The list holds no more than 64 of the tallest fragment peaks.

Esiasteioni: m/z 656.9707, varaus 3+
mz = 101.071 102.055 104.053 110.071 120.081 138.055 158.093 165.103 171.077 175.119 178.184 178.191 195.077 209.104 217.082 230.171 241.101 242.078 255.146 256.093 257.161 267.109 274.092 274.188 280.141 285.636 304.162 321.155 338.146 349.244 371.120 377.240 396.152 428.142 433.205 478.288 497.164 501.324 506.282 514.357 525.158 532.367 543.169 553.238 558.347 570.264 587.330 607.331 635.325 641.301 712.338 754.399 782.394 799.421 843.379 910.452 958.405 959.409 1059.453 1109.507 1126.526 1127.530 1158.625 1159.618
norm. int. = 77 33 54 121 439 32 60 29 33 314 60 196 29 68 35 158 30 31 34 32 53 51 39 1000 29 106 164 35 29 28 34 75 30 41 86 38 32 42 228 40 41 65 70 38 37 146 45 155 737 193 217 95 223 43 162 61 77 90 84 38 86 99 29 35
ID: [TMT6plex]-FEEFQTDMAAHEER
Estimated probability: 99%
Also possible: none in contention
Intensity explained: 69%
Backbone bonds with an ion: 13 of 13
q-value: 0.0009
From protein: Spectrin alpha chain, non-erythrocytic 1 (SPTAN1, Q13813)
Residues: 191-204
Species: Homo sapiens
Residues the ladder does not order: none
Fragment assignments: 101.071 Imm-Q, 102.055 Imm-E, 104.053 Imm-M, 110.071 Imm-H, 120.081 Imm-F, 158.093 y1-NH3, 175.119 y1, 209.104 AH internal, 217.082 TD internal, 230.171 intact tag, 267.109 HE internal, 280.141 AAH internal, 285.636 y4++, 304.162 y2, 321.155 y5++, 338.146 AHE internal, 349.244 a1, 377.240 b1, 396.152 HEE internal, 433.205 y3, 478.288 a2, 506.282 b2, 553.238 y4-NH3, 570.264 y4, 607.331 a3, 635.325 b3, 641.301 y5, 712.338 y6, 754.399 a4, 782.394 b4, 843.379 y7, 910.452 b5, 958.405 y8, 959.409 y8 iso1, 1059.453 y9, 1109.507 b7-NH3, 1126.526 b7, 1127.530 b7 iso1

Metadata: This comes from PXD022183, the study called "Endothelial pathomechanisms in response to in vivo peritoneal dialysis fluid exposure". Organism(s): Homo sapiens. Protease: trypsin. Acquisition details: instrument Q Exactive, fragmentation HCD.